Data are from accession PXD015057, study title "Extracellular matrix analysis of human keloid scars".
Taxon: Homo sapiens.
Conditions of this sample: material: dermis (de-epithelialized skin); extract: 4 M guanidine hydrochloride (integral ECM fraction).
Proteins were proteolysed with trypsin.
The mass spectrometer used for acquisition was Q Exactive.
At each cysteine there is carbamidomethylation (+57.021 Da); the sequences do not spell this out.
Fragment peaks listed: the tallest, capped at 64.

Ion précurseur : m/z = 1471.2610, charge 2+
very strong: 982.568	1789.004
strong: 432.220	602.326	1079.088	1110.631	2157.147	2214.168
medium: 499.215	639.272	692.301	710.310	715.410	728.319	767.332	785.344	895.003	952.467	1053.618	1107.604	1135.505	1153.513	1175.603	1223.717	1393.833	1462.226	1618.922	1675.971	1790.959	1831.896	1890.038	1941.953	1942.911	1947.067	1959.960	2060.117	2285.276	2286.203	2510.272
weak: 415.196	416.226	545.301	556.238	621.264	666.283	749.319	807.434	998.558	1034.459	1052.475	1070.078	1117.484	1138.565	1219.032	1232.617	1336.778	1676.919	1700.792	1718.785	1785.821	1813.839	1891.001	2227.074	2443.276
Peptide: GPSGEAGTAGPP(+15.99)GTP(+15.99)GPQGLLGAPGILGLP(+15.99)GSR [0.75]
Fragment matches: 432.220 [y4], 545.301 [y5], 602.326 [y6], 715.410 [y7], 982.568 [y10], 1053.618 [y11], 1110.631 [y12], 1223.717 [y13], 1336.778 [y14], 1393.833 [y15], 1618.922 [y17], 1675.971 [y18], 1789.004 [y19], 895.003 [y19(2+)], 1890.038 [y20], 1947.067 [y21], 2060.117 [y22], 2157.147 [y23], 1079.088 [y23(2+)], 2214.168 [y24], 1107.604 [y24(2+)], 2443.276 [y27], 499.215 [b6], 556.238 [b7], 728.319 [b9], 785.344 [b10], 1052.475 [b13], 1153.513 [b14], 1718.785 [b20], 1831.896 [b21], 1959.960 [b23], 2227.074 [b26], 2510.272 [b29], 415.196 [y4-NH3], 1070.078 [y23-H2O(2+)], 639.272 [b8-H2O], 710.310 [b9-H2O], 767.332 [b10-H2O], 1034.459 [b13-H2O], 1135.505 [b14-H2O], 1700.792 [b20-H2O], 1813.839 [b21-H2O], 1941.953 [b23-H2O], 1942.911 [b23-NH3], 1462.226 [parent-H2O(2+)]